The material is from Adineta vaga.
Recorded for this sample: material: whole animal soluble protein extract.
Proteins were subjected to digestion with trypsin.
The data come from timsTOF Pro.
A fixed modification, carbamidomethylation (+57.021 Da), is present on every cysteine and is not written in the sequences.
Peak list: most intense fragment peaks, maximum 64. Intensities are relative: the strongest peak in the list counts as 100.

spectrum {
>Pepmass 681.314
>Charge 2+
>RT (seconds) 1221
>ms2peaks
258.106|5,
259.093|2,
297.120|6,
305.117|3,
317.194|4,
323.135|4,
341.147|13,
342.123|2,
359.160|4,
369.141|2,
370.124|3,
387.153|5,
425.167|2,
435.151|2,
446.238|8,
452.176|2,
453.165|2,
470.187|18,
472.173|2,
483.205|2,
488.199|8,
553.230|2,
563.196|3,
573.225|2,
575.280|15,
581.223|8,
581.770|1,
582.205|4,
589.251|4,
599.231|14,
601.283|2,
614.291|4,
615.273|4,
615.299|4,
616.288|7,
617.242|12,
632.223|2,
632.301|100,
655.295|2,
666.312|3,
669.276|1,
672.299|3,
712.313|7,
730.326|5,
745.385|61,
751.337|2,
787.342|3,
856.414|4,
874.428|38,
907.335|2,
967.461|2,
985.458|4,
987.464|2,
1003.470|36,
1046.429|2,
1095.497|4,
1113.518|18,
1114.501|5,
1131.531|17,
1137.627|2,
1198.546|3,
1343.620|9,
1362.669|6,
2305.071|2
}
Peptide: ETQEELGEEAAR 99%
Chemical formula: C54H88N16O25
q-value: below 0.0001
Precursor neutral mass: 1360.613 Da
Assignments: 632.30 [y6], 745.39 [y7], 874.43 [y8], 1003.47 [y9], 1113.52 [y10-18], 470.19 [b4-18], 1131.53 [y10], 575.28 [y5], 599.23 [b5-18], 341.15 [b3-18], 617.24 [b5], 488.20 [b4], 446.24 [y4], 712.31 [b6-18], 387.15 [QEE internal], 730.33 [b6], 1114.50 [y10-17], 856.41 [y8-18], 589.25 [a5], 359.16 [b3], 985.46 [y9-18], 317.19 [y3], 614.29 [y6-18], 615.27 [y6-17], 787.34 [b7], 369.14 [QEE-18 internal], 259.09 [EE internal]